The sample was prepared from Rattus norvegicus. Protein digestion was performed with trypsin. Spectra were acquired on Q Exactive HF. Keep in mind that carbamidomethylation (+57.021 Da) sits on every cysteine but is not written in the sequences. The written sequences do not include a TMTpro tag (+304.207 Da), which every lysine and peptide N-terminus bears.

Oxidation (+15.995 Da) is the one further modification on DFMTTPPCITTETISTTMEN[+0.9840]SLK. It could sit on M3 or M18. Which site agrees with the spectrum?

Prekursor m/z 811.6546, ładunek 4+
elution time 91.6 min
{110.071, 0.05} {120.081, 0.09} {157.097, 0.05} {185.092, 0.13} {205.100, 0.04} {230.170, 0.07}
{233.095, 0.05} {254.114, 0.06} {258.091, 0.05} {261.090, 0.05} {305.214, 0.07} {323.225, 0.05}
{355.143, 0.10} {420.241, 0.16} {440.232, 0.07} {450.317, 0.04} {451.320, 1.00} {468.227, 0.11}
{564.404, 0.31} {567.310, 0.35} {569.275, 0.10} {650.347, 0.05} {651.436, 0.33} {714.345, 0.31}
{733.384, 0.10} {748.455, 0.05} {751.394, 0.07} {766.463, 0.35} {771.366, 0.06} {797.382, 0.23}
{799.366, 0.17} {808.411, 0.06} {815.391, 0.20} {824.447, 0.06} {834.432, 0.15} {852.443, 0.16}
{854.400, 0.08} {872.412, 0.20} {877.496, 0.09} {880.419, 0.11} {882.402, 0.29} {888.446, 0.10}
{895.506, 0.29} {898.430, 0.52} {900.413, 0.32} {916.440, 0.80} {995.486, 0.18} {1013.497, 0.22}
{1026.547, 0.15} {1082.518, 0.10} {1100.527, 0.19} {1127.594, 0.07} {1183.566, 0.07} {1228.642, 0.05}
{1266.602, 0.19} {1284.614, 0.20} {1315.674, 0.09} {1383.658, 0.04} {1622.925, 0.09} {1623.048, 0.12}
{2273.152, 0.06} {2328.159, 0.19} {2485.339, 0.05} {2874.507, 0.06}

The site that agrees with b3 at 714.345, b5 at 916.440 and b6 at 1013.497 is M3 and not M18. Modification site M3, peptide DFM[+15.9949]TTPPCITTETISTTMEN[+0.9840]SLK.

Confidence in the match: near certain
Labelled peaks: 120.081 -> imm. F; 205.100 -> int(TM-CO); 233.095 -> int(TM); 258.091 -> int(PC); 261.090 -> int(ME); 305.214 -> whole tag; 355.143 -> int(PPC); 420.241 -> b1; 451.320 -> y1; 468.227 -> int(PPCI); 564.404 -> y2; 567.310 -> b2; 569.275 -> int(PPCIT); 650.347 -> b3-CH4SO; 651.436 -> y3; 714.345 -> b3; 748.455 -> y4-H2O; 751.394 -> b4-CH4SO; 766.463 -> y4; 797.382 -> b4-H2O; 815.391 -> b4; 852.443 -> b5-CH4SO; 877.496 -> y5-H2O; 888.446 -> a5; 895.506 -> y5; 898.430 -> b5-H2O; 916.440 -> b5; 995.486 -> b6-H2O; 1013.497 -> b6; 1026.547 -> y6; 1127.594 -> y7; 1228.642 -> y8; 1315.674 -> y9; 1383.658 -> b9; 2328.159 -> y18